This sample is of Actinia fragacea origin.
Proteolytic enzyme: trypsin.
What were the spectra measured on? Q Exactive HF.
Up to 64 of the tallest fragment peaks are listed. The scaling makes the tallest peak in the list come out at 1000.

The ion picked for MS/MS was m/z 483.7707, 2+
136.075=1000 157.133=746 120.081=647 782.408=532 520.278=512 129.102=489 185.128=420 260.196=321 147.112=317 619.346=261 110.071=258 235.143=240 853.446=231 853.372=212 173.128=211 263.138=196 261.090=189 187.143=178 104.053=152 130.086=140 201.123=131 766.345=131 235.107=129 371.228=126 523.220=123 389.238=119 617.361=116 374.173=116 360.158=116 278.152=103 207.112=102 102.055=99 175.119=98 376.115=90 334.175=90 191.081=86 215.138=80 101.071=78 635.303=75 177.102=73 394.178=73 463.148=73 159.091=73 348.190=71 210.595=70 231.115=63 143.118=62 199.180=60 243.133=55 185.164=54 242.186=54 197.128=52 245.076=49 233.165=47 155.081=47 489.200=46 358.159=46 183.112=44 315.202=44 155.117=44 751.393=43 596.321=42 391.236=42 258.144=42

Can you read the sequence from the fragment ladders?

Precursor record: m/z 483.7707 | charge 2+ | neutral mass 965.527 Da.

From a start of water plus a proton (19.018), the y ions read from the C-terminal end:
y1 147.112: +128.094 = K
y2 260.196: +113.084 = L/I
y3 389.238: +129.042 = E
y4 520.278: +131.040 = M
y5 619.346: +99.068 = V
y6 782.408: +163.062 = Y
y7 853.446: +71.038 = A
Intact peptide (MH+) less the final y ion: 113.09 = L/I

The b series goes from the N-terminus, and its starting value is a proton (1.007):
b2 185.128: +184.121 = maybe A + L/I; order not shown
b3 348.190: +163.062 = Y

The peptide in the match is LAYVMELK, at 965.526 Da by calculation. The mass differences alone cannot distinguish L from I.

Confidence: high
Explained peaks: 136.075 imm(Y), 157.133 a2, 782.408 y6, 520.278 y4, 129.102 y1-18, 185.128 b2, 260.196 y2, 147.112 y1, 619.346 y5, 235.143 internal-YV-28, 853.446 y7, 263.138 internal-YV, 261.090 internal-ME, 104.053 imm(M), 130.086 y1-17, 235.107 internal-AY, 371.228 y3-18, 523.220 internal-YVME, 389.238 y3, 374.173 internal-MEL, 360.158 internal-VME, 207.112 internal-AY-28, 102.055 imm(E), 334.175 internal-AYV, 215.138 internal-EL-28, 394.178 internal-YVM, 348.190 b3, 231.115 internal-VM, 243.133 internal-EL, 242.186 y2-18
Probably mixed in: LSMDEIMK, 2+, precursor 483.74. Ions: 201.123 b2, 278.152 y2, 391.236 y3, 635.303 y5, 766.345 y6, 853.372 y7